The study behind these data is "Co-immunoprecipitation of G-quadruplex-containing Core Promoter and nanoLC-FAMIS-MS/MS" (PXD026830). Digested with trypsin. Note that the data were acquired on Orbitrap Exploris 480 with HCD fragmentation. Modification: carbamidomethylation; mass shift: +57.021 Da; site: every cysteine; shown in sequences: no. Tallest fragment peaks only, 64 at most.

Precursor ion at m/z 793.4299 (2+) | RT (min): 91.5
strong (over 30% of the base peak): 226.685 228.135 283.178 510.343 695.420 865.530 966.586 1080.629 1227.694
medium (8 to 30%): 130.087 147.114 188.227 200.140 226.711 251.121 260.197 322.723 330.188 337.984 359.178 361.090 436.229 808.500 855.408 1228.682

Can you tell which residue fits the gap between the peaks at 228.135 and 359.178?
That is a gap of 131.043, so it matches methionine (M) (residue mass 131.040).

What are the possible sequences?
{"GGLMFNTGIGQHILK": 0.99}

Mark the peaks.
130.09 (y1-NH3), 147.11 (y1), 200.14 (a3), 228.14 (b3), 260.20 (y2), 359.18 (b4), 510.34 (y4), 695.42 (y6), 808.50 (y7), 865.53 (y8), 966.59 (y9), 1080.63 (y10), 1227.69 (y11)